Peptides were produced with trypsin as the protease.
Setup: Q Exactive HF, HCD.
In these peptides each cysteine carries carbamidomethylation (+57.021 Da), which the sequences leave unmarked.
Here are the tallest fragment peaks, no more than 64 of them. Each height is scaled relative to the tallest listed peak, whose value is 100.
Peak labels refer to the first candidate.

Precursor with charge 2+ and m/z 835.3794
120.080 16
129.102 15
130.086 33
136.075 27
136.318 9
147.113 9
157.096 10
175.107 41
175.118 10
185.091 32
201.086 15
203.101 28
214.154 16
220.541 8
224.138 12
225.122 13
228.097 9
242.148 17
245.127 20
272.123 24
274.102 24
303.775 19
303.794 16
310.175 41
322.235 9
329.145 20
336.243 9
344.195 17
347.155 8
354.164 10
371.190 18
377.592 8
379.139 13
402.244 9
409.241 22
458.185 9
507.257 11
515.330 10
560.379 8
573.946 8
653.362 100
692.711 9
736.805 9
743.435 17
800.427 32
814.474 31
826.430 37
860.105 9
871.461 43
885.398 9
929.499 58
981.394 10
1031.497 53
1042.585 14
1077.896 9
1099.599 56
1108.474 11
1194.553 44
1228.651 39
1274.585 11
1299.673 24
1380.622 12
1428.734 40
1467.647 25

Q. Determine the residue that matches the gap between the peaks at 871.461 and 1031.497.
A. The residue mass of cysteine (C) with carbamidomethylation is 160.031, which matches the gap of 160.036.

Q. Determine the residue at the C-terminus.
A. K, lysine.

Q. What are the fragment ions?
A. 120.080 F immonium, 129.102 y1-H2O, 130.086 y1-NH3, 136.075 Y immonium, 147.113 y1, 175.107 a2, 185.091 b2-H2O, 203.101 b2, 245.127 int(FP), 272.123 b3-H2O, 274.102 int(SGE), 310.175 y2, 329.145 b4-H2O, 344.195 int(PFV), 347.155 b4, 379.139 int(CAF), 409.241 y3, 458.185 b5-H2O, 507.257 int(PFVY), 653.362 y5, 800.427 y6, 871.461 y7, 1031.497 y8, 1194.553 y9, 1380.622 y11, 1467.647 y12

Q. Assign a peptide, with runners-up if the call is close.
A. TTSGEYCAFPFVYK
Estimated probability: 99%

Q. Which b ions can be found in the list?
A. b2 and b4.

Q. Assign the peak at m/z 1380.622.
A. Peak m/z 1380.622 -> y11: the last 11 residues (GEYCAFPFVYK), charge 1+.

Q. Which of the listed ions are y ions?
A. y1, y2, y3, y5, y6, y7, y8, y9, y11 and y12.

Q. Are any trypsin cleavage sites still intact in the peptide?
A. No.